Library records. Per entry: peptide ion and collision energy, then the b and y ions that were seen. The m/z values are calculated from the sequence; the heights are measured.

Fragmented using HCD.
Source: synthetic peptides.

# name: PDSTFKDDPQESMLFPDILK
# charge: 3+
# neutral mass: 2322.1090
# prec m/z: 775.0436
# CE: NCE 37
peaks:
147.113 22% [y1] | 213.087 100% [b2] | 260.197 24% [y2] | 300.119 20% [b3] | 373.281 19% [y3] | 396.182 2% [b7 2+] | 401.167 9% [b4] | 453.696 10% [b8 2+]
488.308 7% [y4] | 502.222 8% [b9 2+] | 548.235 7% [b5] | 566.251 6% [b10 2+] | 585.361 89% [y5] | 630.773 4% [b11 2+] | 674.289 6% [b12 2+] | 732.429 33% [y6]
791.357 6% [b7] | 845.513 16% [y7] | 906.384 23% [b8] | 976.554 6% [y8] | 1003.437 2% [b9] | 1063.586 8% [y9] | 1192.628 4% [y10] | 1417.740 3% [y12]

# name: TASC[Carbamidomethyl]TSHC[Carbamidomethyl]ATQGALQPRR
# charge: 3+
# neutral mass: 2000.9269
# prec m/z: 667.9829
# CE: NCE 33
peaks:
173.092 31% [b2] | 175.119 10% [y1] | 260.124 5% [b3] | 399.241 2% [y7 2+] | 428.273 5% [y3] | 513.794 2% [y9 2+] | 549.312 7% [y10 2+] | 629.328 31% [y11 2+]
697.857 31% [y12 2+] | 741.373 44% [y13 2+] | 791.897 54% [y14 2+] | 797.474 2% [y7] | 871.912 30% [y15 2+] | 915.428 100% [y16 2+] | 950.947 11% [y17 2+]

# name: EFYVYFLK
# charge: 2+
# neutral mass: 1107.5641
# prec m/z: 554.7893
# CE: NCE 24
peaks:
147.113 8% [y1] | 260.197 10% [y2] | 277.118 10% [b2] | 335.202 1% [y5 2+] | 407.265 21% [y3] | 416.734 16% [y6 2+] | 440.182 3% [b3] | 490.268 2% [y7 2+]
539.250 1% [b4] | 570.329 100% [y4] | 669.397 46% [y5] | 832.460 51% [y6] | 849.382 1% [b6] | 979.529 2% [y7]

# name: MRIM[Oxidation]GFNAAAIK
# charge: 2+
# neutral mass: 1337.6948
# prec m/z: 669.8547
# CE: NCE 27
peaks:
147.113 80% [y1] | 260.197 74% [y2] | 331.234 30% [y3] | 402.271 11% [y4] | 433.704 29% [b7 2+] | 469.223 100% [b8 2+] | 504.741 50% [b9 2+] | 540.260 28% [b10 2+]
548.268 4% [b4] | 587.351 4% [y6] | 752.358 8% [b6] | 866.401 12% [b7] | 937.438 14% [b8] | 1008.475 27% [b9] | 1079.512 84% [b10] | 1192.597 30% [b11]

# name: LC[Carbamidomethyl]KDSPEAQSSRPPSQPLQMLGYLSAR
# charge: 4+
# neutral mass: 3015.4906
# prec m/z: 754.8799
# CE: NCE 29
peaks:
175.119 12% [y1] | 246.156 5% [y2] | 274.122 9% [b2] | 333.188 16% [y3] | 390.224 3% [y7 2+] | 415.689 3% [b7 2+] | 446.272 15% [y4] | 451.208 8% [b8 2+]
515.237 11% [b9 2+] | 517.244 4% [b4] | 558.753 2% [b10 2+] | 590.281 10% [b16 3+] | 604.276 7% [b5] | 609.336 19% [y5] | 622.632 6% [b17 3+] | 624.842 9% [y11 2+]
666.357 100% [y6] | 680.320 12% [b12 2+] | 703.013 3% [b19 3+] | 746.693 9% [b20 3+] | 779.441 37% [y7] | 784.388 2% [b21 3+] | 820.888 8% [b15 2+] | 884.918 92% [b16 2+]
895.444 4% [b24 3+] | 901.408 4% [b8] | 910.482 33% [y8] | 968.476 4% [y26 3+] | 989.986 14% [b18 2+] | 994.523 7% [y18 2+] | 1038.540 34% [y9] | 1054.016 14% [b19 2+]
1119.536 7% [b20 2+] | 1248.677 3% [y11]

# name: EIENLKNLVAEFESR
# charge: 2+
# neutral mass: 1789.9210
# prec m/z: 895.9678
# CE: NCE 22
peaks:
175.119 9% [y1] | 243.134 7% [b2] | 262.151 57% [y2] | 372.177 7% [b3] | 391.194 19% [y3] | 486.219 35% [b4] | 538.262 57% [y4] | 596.820 9% [y10 2+]
599.304 82% [b5] | 653.362 6% [y11 2+] | 667.305 32% [y5] | 710.383 87% [y12 2+] | 727.398 19% [b6] | 738.342 92% [y6] | 774.904 86% [y13 2+] | 831.446 58% [y14 2+]
837.410 70% [y7] | 841.441 21% [b7] | 950.494 39% [y8] | 954.525 34% [b8] | 1053.594 34% [b9] | 1064.537 100% [y9] | 1124.631 9% [b10] | 1192.632 61% [y10]

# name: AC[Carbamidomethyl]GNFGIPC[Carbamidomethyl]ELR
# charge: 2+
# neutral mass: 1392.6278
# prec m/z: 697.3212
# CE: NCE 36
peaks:
175.119 16% [y1] | 232.075 16% [b2] | 288.203 13% [y2] | 289.096 5% [b3] | 577.276 5% [y4] | 674.329 100% [y5] | 787.413 12% [y6] | 844.435 48% [y7]
991.503 21% [y8] | 1105.546 6% [y9] | 1162.567 28% [y10]

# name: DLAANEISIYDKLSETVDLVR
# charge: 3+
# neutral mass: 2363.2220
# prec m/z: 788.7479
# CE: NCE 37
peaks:
175.119 31% [y1] | 229.118 100% [b2] | 300.155 48% [b3] | 387.271 30% [y3] | 502.298 12% [y4] | 601.367 13% [y5] | 702.414 17% [y6] | 719.383 9% [y12 2+]
819.441 12% [y14 2+] | 831.457 12% [y7] | 918.489 79% [y8] | 1031.573 45% [y9] | 1068.563 12% [y19 2+] | 1159.668 26% [y10] | 1274.695 27% [y11] | 1437.758 33% [y12]
1637.875 18% [y14]

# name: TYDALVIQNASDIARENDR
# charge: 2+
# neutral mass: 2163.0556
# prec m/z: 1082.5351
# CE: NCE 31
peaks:
175.119 65% [y1] | 380.145 14% [b3] | 404.189 10% [y3] | 451.182 18% [b4] | 533.231 6% [y4] | 564.266 16% [b5] | 630.800 2% [y11 2+] | 663.335 18% [b6]
751.371 6% [y13 2+] | 776.419 7% [b7] | 800.906 3% [y14 2+] | 857.448 6% [y15 2+] | 873.454 45% [y7] | 892.966 100% [y16 2+] | 950.480 6% [y17 2+] | 988.481 2% [y8]
1075.513 7% [y9] | 1089.557 2% [b10] | 1291.616 6% [b12]

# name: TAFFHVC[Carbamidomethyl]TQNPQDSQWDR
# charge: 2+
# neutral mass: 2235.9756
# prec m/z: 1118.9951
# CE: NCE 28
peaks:
175.119 35% [y1] | 320.160 23% [b3] | 476.225 14% [y3] | 604.284 71% [y4] | 604.288 71% [b5] | 691.316 95% [y5] | 703.356 100% [b6] | 806.343 13% [y6]
863.387 28% [b7] | 885.884 88% [y14 2+] | 959.418 59% [y15 2+] | 964.435 8% [b8] | 1031.454 97% [y8] | 1032.953 41% [y16 2+] | 1092.493 27% [b9] | 1145.497 38% [y9]
1206.536 51% [b10] | 1273.556 14% [y10] | 1374.603 18% [y11] | 1534.634 66% [y12] | 1546.674 29% [b13] | 1633.702 30% [y13] | 1633.706 30% [b14]

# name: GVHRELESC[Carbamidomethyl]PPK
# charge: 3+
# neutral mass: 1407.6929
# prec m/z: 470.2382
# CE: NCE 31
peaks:
147.113 8% [y1] | 157.097 8% [b2] | 171.113 1% [y3 2+] | 225.632 3% [b4 2+] | 244.166 17% [y2] | 251.128 1% [y4 2+] | 290.154 10% [b5 2+] | 294.156 5% [b3]
294.644 1% [y5 2+] | 341.218 53% [y3] | 346.696 10% [b6 2+] | 411.217 15% [b7 2+] | 450.257 2% [b4] | 454.733 8% [b8 2+] | 501.249 6% [y4] | 534.748 15% [b9 2+]
558.279 22% [y9 2+] | 579.300 5% [b5] | 583.275 2% [b10 2+] | 588.281 15% [y5] | 626.809 100% [y10 2+] | 631.801 1% [b11 2+] | 676.343 1% [y11 2+] | 692.384 4% [b6]
717.324 12% [y6] | 830.408 2% [y7] | 908.458 2% [b8] | 959.450 2% [y8] | 1068.489 4% [b9]

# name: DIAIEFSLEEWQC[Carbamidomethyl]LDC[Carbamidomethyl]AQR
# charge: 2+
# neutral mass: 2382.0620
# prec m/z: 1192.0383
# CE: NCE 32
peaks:
175.119 16% [y1] | 229.118 50% [b2] | 300.155 100% [b3] | 303.178 14% [y2] | 374.215 18% [y3] | 413.239 25% [b4] | 534.245 63% [y4] | 542.282 22% [b5]
649.272 33% [y5] | 762.356 17% [y6] | 776.383 13% [b7] | 922.387 53% [y7] | 1050.446 44% [y8] | 1236.525 59% [y9] | 1365.567 47% [y10] | 1494.610 49% [y11]
1607.694 25% [y12] | 1694.726 27% [y13] | 1841.795 18% [y14] | 1970.837 14% [y15]

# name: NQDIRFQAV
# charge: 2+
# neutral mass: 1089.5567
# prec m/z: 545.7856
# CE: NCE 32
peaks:
118.086 22% [y1] | 189.123 24% [y2] | 243.109 26% [b2] | 314.164 1% [b5 2+] | 317.182 2% [y3] | 358.136 12% [b3] | 387.698 2% [b6 2+] | 451.728 4% [b7 2+]
464.250 2% [y4] | 487.246 2% [b8 2+] | 488.764 1% [y8 2+] | 620.352 27% [y5] | 627.321 10% [b5] | 733.436 51% [y6] | 774.389 7% [b6] | 848.462 100% [y7]
902.448 17% [b7] | 973.485 6% [b8] | 976.521 3% [y8]